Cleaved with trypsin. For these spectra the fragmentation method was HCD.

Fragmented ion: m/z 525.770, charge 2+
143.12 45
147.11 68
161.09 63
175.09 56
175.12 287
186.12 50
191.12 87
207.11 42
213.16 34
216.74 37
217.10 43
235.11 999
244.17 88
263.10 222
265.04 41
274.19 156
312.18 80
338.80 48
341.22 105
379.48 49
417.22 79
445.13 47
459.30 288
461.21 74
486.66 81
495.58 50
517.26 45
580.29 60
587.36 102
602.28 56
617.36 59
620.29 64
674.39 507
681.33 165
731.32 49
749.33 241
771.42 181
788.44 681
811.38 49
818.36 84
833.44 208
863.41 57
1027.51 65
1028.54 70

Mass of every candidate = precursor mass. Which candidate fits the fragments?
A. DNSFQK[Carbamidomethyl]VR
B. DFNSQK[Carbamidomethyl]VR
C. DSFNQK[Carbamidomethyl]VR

Answer: B
b and y ions matched: 4 for A, 7 for B and 4 for C.

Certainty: high
Peak annotations:
- 175.12: y1
- 235.11: a2
- 263.10: b2
- 274.19: y2
- 459.30: y3
- 587.36: y4
- 674.39: y5
- 771.42: y6-17
- 788.44: y6